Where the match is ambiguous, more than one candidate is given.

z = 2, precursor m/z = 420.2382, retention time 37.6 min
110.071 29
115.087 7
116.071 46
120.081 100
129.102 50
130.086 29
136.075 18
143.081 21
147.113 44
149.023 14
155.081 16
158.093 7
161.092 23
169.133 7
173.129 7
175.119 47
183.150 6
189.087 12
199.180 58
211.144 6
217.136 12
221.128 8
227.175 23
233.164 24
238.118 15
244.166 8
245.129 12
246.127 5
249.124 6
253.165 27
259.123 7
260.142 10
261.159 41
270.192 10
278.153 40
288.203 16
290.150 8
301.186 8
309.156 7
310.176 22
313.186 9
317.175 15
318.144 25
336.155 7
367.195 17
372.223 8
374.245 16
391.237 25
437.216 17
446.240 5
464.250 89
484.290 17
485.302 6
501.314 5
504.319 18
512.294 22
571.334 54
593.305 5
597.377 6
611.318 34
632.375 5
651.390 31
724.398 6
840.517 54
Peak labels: Imm-F 120.081; y1-H2O+ 129.102; y1+ 147.113; y2+ 278.153; y5+ 651.390; y1-NH3+ 130.086; y3+ 391.237; b3-H2O+ 318.144; a2+ 161.092; y4+ 504.319; b2+ 189.087; y2-H2O+ 260.142; b3+ 336.155
Possible identities:
* STFLLMK - 99%
Formula: C39H66N8O10S | Precursor mass error: -0.5 ppm | Intensity explained: 31% | Cleavages seen: 5 of 6 | Taxon: Apis mellifera | Neutral mass: 838.462 Da | Residues the ladder does not order: S1-T2
Looks chimeric with: LLFPGYK [z=2] - b2+ 227.175; y2+ 310.176; y3+ 367.195; b3+ 374.245; y4+ 464.250; y5+ 611.318; y6+ 724.398

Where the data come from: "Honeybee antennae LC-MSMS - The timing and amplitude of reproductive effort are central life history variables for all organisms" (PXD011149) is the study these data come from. The analysed material came from Apis mellifera. Cleavage enzyme: trypsin. Run on Q Exactive.